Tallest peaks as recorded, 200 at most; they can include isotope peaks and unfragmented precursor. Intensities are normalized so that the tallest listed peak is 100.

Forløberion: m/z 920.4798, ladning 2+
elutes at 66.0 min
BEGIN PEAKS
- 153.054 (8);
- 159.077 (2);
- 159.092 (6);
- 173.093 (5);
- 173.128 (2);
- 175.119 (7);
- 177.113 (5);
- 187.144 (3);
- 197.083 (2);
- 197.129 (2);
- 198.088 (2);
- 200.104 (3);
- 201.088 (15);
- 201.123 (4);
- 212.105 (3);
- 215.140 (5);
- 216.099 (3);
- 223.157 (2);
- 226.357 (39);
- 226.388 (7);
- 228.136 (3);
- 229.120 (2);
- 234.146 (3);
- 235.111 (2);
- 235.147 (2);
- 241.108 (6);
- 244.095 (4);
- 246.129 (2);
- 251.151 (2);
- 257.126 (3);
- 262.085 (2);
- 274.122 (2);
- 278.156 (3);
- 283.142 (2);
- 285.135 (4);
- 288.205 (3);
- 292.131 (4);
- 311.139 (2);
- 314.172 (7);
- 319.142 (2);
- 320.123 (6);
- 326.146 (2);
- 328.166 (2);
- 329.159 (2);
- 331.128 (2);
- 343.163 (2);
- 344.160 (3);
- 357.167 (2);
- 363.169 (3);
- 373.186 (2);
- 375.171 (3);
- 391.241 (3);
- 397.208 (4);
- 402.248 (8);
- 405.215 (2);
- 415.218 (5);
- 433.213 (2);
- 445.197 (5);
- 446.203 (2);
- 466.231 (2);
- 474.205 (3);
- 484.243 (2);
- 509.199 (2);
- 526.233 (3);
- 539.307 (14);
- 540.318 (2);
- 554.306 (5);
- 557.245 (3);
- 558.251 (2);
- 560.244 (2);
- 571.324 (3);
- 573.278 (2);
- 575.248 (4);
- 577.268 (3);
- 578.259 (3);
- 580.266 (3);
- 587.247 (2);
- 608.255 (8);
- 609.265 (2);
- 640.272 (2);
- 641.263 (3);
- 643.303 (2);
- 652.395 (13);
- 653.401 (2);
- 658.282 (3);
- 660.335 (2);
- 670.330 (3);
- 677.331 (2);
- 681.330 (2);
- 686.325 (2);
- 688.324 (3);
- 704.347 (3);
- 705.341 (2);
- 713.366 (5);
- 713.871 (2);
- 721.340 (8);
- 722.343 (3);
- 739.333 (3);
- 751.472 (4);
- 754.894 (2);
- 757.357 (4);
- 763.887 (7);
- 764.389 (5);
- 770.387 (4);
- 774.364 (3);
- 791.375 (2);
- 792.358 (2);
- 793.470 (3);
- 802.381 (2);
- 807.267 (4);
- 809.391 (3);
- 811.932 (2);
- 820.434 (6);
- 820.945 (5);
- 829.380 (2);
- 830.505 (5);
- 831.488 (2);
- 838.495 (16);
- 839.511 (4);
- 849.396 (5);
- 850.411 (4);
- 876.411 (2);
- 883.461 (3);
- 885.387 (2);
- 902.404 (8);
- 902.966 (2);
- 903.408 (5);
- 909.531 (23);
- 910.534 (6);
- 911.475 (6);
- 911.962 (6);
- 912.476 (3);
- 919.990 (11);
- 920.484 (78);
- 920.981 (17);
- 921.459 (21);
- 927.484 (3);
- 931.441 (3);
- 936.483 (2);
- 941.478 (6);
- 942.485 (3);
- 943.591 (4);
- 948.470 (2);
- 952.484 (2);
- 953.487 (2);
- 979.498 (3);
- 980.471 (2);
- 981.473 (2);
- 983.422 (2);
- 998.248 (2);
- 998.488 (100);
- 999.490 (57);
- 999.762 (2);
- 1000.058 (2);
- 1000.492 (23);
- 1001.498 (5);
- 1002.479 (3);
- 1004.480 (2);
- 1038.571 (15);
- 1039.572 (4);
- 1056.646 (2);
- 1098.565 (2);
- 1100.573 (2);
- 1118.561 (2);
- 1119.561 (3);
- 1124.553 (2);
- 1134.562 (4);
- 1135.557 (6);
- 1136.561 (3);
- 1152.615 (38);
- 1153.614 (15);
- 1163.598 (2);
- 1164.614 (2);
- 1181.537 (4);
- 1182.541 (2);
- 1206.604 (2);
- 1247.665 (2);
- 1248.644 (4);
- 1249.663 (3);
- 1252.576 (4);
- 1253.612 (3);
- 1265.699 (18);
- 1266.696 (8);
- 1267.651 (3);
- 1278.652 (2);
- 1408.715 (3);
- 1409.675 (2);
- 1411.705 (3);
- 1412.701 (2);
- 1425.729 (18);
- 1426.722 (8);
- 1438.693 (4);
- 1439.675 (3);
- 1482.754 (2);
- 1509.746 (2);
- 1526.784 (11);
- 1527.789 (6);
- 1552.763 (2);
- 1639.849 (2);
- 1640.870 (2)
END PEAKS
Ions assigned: 159.08 internal AS, 173.09 a2, 175.12 y1, 187.14 internal LT-CO, 197.13 internal LT-H2O, 201.09 b2, 215.14 internal LT, 216.10 internal NE-CO, 223.16 internal LH-CO, 228.14 internal LN, 244.10 internal NE, 246.13 internal C[Carbamidomethyl]L-CO, 251.15 internal LH, 262.09 internal TC[Carbamidomethyl], 274.12 internal C[Carbamidomethyl]L, 288.21 y2, 314.17 b3, 375.17 internal LTC[Carbamidomethyl], 397.21 b4-H2O, 402.25 y3, 415.22 b4, 539.31 y4, 557.25 b5-H2O, 558.25 b5-H2O 13C, 575.25 b5, 652.40 y5, 653.40 y5 13C, 660.34 a6, 670.33 b6-H2O, 688.32 b6, 713.37 y12(2+), 713.87 y12(2+) 13C, 751.47 y6, 754.89 y13-H2O(2+), 763.89 y13(2+), 764.39 y13(2+) 13C, 802.38 b7, 811.93 y14-NH3(2+), 820.43 y14(2+), 838.50 y7, 909.53 y8, 910.53 y8 13C, 911.48 prec-H2O(2+), 911.96 prec-NH3(2+), 1038.57 y9, 1039.57 y9 13C, 1152.62 y10, 1153.61 y10 13C, 1247.67 y11-H2O, 1265.70 y11, 1266.70 y11 13C, 1408.72 y12-NH3, 1425.73 y12, 1426.72 y12 13C, 1438.69 b13, 1509.75 y13-NH3, 1526.78 y13, 1527.79 y13 13C, 1552.76 b14, 1639.85 y14
Best candidate: AELTC[Carbamidomethyl]LNEASVLHNLR
Assignment confidence: high, 90%
Other candidates: none
Theoretical neutral mass: 1838.9309 Da | Error: +7.7 ppm | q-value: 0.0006 | Neutral mass: 1838.945 Da | Cleavage: one end was not made by the enzyme | Stretches of unproven order: A1-E2

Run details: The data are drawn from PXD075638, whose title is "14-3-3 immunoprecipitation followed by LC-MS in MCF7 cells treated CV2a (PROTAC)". Species of origin: Homo sapiens. Peptides were generated by digestion with trypsin. MS2 spectra: HCD, acquired on Orbitrap Exploris 480.